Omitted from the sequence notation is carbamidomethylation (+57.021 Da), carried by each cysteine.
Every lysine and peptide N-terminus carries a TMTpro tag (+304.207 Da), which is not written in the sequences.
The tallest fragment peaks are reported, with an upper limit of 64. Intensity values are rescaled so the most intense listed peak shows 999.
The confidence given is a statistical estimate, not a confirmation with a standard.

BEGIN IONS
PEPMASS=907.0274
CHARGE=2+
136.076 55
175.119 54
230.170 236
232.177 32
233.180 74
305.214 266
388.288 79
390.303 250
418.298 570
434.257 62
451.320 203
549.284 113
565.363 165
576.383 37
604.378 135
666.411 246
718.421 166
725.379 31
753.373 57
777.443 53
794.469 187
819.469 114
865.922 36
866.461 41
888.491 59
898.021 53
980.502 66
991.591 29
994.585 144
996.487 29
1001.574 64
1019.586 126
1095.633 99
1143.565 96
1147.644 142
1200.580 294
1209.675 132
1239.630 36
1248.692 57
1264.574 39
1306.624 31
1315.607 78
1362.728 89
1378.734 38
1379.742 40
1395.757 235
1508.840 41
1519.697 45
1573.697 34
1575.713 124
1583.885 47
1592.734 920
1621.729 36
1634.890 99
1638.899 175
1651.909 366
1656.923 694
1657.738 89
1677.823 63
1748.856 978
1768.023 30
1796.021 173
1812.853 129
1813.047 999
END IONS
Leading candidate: IWNTSLQTNK
Confidence in the match: very strong, 99%
Mods: only the fixed ones
Calculated monoisotopic mass: 1812.0391 Da
Mass error: +0.6 ppm
Share of listed intensity explained: 46%
Cleavages seen: 8 of 9
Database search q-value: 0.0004
Protein match: Carnitine O-acetyltransferase (CRAT, A0A9F2RDZ1)
Organism: Python bivittatus
Neutral mass: 1812.040 Da
Order not shown by the fragments: S5-L6
Peak annotations: 1813.05 is prec | 418.30 is b1 | 305.21 is tag ion | 390.30 is a1 | 666.41 is y3 | 1395.76 is y9 | 451.32 is y1 | 794.47 is y4 | 718.42 is b3 | 565.36 is y2 | 994.59 is y6 | 1147.64 is b7 | 604.38 is b2 | 1209.68 is y8 | 1019.59 is b6 | 819.47 is b4 | 1095.63 is y7 | 1362.73 is b9 | 1001.57 is b6-H2O | 888.49 is b5-H2O | 1248.69 is b8 | 898.02 is prec-H2O++ | 777.44 is y4-NH3 | 1379.74 is y9-NH3 13C | 1378.73 is y9-NH3 | 576.38 is a2 | 991.59 is a6

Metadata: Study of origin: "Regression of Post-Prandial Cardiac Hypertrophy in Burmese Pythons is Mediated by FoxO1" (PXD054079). The sample material stems from Python bivittatus. Recorded for this sample: material: heart ventricle tissue; mixed: pooled feeding timepoints (TMT multiplex). Enzyme used for proteolysis: trypsin. Spectra were acquired on Q Exactive HF-X. The peak lists were processed by MaxQuant, which moves fragments of known charge to their 1+ m/z.